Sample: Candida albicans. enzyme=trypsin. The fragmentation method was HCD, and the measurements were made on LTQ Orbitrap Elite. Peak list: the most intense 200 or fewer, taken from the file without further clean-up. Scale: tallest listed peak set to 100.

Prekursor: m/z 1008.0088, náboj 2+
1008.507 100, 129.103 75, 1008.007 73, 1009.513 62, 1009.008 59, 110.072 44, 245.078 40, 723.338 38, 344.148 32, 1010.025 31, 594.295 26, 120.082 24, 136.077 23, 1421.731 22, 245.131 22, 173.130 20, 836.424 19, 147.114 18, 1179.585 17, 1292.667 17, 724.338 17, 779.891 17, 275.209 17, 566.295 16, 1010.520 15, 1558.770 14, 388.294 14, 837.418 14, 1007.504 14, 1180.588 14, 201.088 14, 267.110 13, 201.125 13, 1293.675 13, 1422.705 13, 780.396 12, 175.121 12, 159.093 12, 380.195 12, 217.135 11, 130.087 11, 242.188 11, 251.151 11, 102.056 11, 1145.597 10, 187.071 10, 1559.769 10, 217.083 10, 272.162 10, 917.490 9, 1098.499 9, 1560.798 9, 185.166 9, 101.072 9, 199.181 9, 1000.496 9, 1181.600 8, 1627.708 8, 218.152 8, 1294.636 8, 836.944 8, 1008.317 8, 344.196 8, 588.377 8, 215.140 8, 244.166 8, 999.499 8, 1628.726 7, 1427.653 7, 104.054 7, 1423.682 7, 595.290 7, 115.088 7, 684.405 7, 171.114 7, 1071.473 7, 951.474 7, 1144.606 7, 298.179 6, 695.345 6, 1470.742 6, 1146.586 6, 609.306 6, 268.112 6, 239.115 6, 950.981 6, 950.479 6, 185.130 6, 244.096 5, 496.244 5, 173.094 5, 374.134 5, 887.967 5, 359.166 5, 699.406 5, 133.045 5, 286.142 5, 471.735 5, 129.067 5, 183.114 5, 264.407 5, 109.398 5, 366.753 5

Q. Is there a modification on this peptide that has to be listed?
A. No, none to report.

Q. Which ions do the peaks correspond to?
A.
m/z 147.114: y1 +K
m/z 275.209: y2 +K
m/z 388.294: y3 +L
m/z 588.377: y5 +AE
m/z 917.490: y8 +EAE
m/z 1179.585: y10 +FD
m/z 1292.667: y11 +I
m/z 1421.731: y12 +E
m/z 1558.770: y13 +H
m/z 779.891: y13^2
m/z 950.479: y16^2 +EVL
m/z 245.078: b2 +DE
m/z 344.148: b3 +V
m/z 594.295: b5 +LH
m/z 723.338: b6 +E
m/z 836.424: b7 +I
m/z 1098.499: b9 +FD
m/z 1427.653: b12 +EAE
m/z 1627.708: b14 +AE
m/z 129.103: y1-18
m/z 130.087: y1-17
m/z 699.406: y6-18
m/z 217.083: a2
m/z 566.295: a5
m/z 999.499: precursor-17^2
m/z 1008.007: precursor^2
m/z 173.094: int(EA-28)
m/z 201.088: int(EA)
m/z 239.115: int(HE-28)
m/z 242.188: int(LK)
m/z 251.151: int(LH)
m/z 267.110: int(HE)
m/z 380.195: int(LHE)
m/z 102.056: Imm-E
m/z 110.072: Imm-H
m/z 120.082: Imm-F
m/z 268.112: int(HE) isotope
m/z 724.338: b6 isotope
m/z 780.396: y13^2 isotope
m/z 950.981: y16^2 isotope
m/z 951.474: y16^2 2nd isotope
m/z 1008.507: precursor^2 isotope
m/z 1009.008: precursor^2 2nd isotope
m/z 1009.513: precursor^2 3rd isotope
m/z 1180.588: y10 isotope
m/z 1181.600: y10 2nd isotope
m/z 1293.675: y11 isotope
m/z 1559.769: y13 isotope
m/z 1628.726: b14 isotope

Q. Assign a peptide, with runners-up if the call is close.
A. DEVLHEIFDEAEAELKK (almost certain)

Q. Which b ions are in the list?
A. b2, b3, b5, b6, b7, b9, b12 and b14.

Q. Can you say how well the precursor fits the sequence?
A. Using the theoretical m/z of 1008.0020, one obtains an error of +6.7 ppm.